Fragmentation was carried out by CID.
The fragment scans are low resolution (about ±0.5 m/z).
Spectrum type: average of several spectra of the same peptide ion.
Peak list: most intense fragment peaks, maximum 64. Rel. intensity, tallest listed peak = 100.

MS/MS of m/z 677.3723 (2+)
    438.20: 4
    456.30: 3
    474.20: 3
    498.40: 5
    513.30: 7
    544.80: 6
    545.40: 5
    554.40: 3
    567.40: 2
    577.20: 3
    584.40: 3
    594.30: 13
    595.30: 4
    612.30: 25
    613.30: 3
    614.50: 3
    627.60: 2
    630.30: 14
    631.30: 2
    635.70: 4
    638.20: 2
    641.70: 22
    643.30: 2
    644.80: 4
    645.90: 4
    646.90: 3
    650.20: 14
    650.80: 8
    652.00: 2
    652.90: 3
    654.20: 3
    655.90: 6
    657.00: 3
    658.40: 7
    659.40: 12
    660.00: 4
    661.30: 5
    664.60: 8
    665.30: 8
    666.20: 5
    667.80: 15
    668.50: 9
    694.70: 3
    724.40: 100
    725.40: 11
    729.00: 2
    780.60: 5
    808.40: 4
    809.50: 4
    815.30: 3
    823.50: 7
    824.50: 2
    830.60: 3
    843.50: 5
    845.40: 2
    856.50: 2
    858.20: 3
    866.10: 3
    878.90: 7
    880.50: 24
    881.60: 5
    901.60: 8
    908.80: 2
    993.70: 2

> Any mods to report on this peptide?
The answer is no.

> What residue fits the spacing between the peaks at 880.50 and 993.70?
A residue mass of 113.08, that of leucine or isoleucine (L/I), matches the observed gap of 113.20.

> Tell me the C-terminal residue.
Arginine, R.

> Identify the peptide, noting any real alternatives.
EGSSLGVPEPLIR
P(correct): 99%

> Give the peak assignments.
498.40 = y4; 724.40 = y6; 823.50 = y7; 880.50 = y8; 993.70 = y9; 474.20 = b5; 630.30 = b7; 456.30 = b5-H2O; 513.30 = b6-H2O; 612.30 = b7-H2O; 668.50 = p-H2O^2; 613.30 = b7-H2O isotope; 631.30 = b7 isotope; 725.40 = y6 isotope; 824.50 = y7 isotope; 881.60 = y8 isotope

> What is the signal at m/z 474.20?
It is b5 at m/z 474.20: the first 5 residues (EGSSL), charge 1+.

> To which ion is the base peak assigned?
The signal at m/z 724.40 corresponds to y6, namely the last 6 residues (PEPLIR), charge 1+.

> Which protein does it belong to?
INO80 complex subunit 2 (ies2, O14210), residues 280 to 292.

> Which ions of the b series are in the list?
b5 and b7.